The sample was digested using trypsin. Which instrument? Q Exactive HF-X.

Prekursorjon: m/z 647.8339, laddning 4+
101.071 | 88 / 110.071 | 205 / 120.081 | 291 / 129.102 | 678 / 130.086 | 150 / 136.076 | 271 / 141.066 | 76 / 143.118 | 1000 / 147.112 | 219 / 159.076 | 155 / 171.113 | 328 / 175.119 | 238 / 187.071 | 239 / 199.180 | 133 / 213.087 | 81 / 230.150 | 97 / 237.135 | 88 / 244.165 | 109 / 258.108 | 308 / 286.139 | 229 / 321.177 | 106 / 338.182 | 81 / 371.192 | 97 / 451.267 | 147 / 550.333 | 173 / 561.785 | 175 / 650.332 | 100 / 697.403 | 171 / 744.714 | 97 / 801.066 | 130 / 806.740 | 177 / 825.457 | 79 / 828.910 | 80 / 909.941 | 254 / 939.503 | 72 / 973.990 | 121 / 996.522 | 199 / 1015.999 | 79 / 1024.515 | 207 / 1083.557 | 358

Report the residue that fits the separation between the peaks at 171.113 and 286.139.
Spacing 115.026 -> aspartate (D), residue mass 115.027.

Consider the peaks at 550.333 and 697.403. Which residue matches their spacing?
Gap of 147.070 observed, consistent with residue mass 147.068 for phenylalanine (F).

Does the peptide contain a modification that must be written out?
No, none to report.

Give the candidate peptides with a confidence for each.
AVDAALTKYNSENKSGNQFVLYR
Estimated probability: 99%

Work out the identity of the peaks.
101.07: imm. Q | 120.08: imm. F | 136.08: imm. Y | 143.12: a2 | 159.08: int(DA-CO) | 171.11: b2 | 175.12: y1 | 187.07: int(DA) | 230.15: int(TK) | 258.11: int(DAA) | 286.14: b3 | 338.18: y2 | 371.19: int(DAAL) | 451.27: y3 | 550.33: y4 | 697.40: y5 | 744.71: y19+++ | 806.74: y21+++ | 825.46: y6 | 909.94: y15++ | 939.50: y7 | 973.99: y16++ | 996.52: y8 | 1016.00: y17-NH3++ | 1024.52: y17++ | 1083.56: y9

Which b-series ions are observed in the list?
b2 and b3.

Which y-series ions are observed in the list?
y1, y2, y3, y4, y5, y6, y7, y8, y9, y15, y16, y17, y19 and y21.